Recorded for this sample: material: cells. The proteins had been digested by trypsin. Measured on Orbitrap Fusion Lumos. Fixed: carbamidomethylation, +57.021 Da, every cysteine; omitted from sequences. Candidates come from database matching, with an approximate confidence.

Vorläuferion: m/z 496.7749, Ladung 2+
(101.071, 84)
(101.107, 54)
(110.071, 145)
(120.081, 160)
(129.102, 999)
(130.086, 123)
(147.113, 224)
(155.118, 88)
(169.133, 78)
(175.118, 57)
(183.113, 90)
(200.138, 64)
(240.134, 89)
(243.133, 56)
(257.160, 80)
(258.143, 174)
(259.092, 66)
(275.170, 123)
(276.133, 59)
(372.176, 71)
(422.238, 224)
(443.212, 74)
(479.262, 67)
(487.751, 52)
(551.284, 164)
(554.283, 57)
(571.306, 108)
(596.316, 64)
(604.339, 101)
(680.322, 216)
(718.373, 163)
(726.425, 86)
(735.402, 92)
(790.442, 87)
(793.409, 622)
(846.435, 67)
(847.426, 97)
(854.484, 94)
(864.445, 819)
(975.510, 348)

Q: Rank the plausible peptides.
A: KALEEFQK (99%)

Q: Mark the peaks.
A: 147.11 is y1, 275.17 is y2, 422.24 is y3, 551.28 is y4, 680.32 is y5, 793.41 is y6, 864.45 is y7, 200.14 is b2, 571.31 is b5, 718.37 is b6, 846.44 is b7, 129.10 is y1-H2O, 130.09 is y1-NH3, 257.16 is y2-H2O, 258.14 is y2-NH3, 847.43 is y7-NH3, 183.11 is b2-NH3, 554.28 is b5-NH3, 101.11 is a1, 243.13 is int. LE, 259.09 is int. EE, 276.13 is int. FQ, 372.18 is int. LEE, 443.21 is int. ALEE, 101.07 is Imm-Q, 120.08 is Imm-F

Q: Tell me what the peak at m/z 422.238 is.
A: m/z 422.238 is identified as y3, representing the last 3 residues (FQK), charge 1+.

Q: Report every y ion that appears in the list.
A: y1, y2, y3, y4, y5, y6 and y7.

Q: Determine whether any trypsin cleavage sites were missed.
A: Missed cleavage count: 1; located after K1.

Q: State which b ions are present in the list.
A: b2, b5, b6 and b7.